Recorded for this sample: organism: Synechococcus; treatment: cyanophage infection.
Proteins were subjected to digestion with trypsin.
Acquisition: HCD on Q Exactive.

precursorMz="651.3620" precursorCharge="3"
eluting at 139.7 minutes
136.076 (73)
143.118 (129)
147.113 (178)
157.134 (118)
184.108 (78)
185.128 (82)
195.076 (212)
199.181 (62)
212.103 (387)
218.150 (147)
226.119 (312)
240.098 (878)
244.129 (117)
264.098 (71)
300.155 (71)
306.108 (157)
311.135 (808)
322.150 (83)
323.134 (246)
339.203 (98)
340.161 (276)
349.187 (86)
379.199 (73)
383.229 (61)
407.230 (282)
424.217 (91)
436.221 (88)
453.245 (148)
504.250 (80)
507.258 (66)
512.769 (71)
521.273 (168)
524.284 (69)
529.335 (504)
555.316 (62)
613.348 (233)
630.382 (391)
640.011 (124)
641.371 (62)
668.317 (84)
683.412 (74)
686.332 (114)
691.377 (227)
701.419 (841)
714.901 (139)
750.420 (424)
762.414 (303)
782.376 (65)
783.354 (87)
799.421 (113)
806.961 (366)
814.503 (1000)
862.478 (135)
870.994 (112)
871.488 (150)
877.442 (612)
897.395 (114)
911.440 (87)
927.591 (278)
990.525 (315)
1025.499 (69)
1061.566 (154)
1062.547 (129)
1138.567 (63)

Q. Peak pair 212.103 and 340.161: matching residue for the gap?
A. Peak-to-peak difference 128.058; matches glutamine (Q), residue mass 128.059.

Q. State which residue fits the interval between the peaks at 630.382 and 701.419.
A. Between the peaks lies a gap of 71.037, matching alanine (A), for which the residue mass is 71.037.

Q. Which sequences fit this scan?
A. NPQLAEEDKILATPTLAK 99%

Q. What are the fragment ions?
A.
147.11 → y1
157.13 → LA-CO internal
184.11 → a2
185.13 → LA internal
195.08 → b2-NH3
212.10 → b2
218.15 → y2
226.12 → PQ internal
244.13 → DK internal
300.16 → TPT internal
322.15 → b3-H2O
323.13 → b3-NH3
339.20 → PQL internal
340.16 → b3
383.23 → LATP internal
436.22 → b4-NH3
453.25 → b4
507.26 → b5-NH3
524.28 → b5
529.34 → y5
613.35 → y17^3
630.38 → y6
641.37 → y12-H2O^2
683.41 → y7-H2O
701.42 → y7
714.90 → y13^2
750.42 → y14^2
806.96 → y15^2
814.50 → y8
862.48 → y16-NH3^2
870.99 → y16^2
871.49 → y16^2 isotope
897.40 → b8
927.59 → y9
1025.50 → b9
1138.57 → b10